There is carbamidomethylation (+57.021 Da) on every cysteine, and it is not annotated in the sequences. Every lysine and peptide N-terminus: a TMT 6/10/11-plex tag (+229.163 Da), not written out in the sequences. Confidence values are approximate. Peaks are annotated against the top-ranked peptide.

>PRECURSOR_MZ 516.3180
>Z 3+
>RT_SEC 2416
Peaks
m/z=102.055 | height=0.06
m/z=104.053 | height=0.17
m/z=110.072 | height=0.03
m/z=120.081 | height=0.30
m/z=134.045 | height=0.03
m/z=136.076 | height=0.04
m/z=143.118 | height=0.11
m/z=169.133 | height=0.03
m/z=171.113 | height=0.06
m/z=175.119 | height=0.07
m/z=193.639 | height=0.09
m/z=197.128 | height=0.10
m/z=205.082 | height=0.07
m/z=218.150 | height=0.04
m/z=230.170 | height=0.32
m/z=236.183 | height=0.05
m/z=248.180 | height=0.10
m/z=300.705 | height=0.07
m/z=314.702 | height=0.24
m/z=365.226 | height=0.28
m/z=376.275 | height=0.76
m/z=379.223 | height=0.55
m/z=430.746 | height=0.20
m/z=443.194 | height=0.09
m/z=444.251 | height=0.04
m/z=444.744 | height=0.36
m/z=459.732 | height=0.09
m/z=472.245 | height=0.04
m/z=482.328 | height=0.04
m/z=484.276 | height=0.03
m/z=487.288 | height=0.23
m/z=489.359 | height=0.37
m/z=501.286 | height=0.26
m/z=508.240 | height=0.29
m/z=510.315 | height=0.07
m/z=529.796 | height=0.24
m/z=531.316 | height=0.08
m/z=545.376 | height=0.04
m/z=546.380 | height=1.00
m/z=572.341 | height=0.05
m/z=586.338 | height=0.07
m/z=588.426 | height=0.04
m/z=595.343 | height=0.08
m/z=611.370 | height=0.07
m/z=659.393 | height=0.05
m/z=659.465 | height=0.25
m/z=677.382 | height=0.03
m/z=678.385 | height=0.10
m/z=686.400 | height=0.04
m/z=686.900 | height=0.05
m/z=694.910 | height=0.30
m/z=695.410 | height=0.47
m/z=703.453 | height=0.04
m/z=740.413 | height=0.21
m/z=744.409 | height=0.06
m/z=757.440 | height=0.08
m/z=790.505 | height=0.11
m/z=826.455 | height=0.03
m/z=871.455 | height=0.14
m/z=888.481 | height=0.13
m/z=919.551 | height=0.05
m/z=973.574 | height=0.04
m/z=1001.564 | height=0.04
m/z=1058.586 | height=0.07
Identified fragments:
* 102.055 = imm(E)
* 104.053 = imm(M)
* 143.118 = internal LG-CO
* 171.113 = internal LG
* 193.639 = b1 2+
* 230.170 = whole tag
* 314.702 = b3 2+
* 376.275 = y1
* 379.223 = b4 2+
* 444.744 = b5 2+
* 482.328 = b2-NH3
* 489.359 = y2
* 501.286 = b6 2+
* 510.315 = precursor-H2O 3+
* 529.796 = b7 2+
* 546.380 = y3
* 572.341 = y8-H2O 2+
* 586.338 = b8 2+
* 611.370 = b3-NH3
* 659.465 = y4
* 740.413 = b4-NH3
* 757.440 = b4
* 790.505 = y5
* 871.455 = b5-NH3
* 888.481 = b5
* 919.551 = y6
* 973.574 = a6
* 1001.564 = b6
* 1058.586 = b7
Shortlist:
#1 RIEEMLGLK | very strong
Elemental formula: C63[13C]8H125N15[15N]2O18S; Monoisotopic mass: 1545.9318 Da; Precursor error: +0.2 ppm; Intensity explained: 62%; Cleavages seen: 7 of 8; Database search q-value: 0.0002; Residues the ladder does not order: I2-E3

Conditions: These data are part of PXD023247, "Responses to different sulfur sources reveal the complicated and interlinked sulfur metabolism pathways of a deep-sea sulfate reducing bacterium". Species of origin: Oceanidesulfovibrio marinus. Experimental condition: run type: fraction series; strain: CS1; material: cells. The peptides come from proteins digested with trypsin. Spectra were recorded on Q Exactive Plus using HCD fragmentation.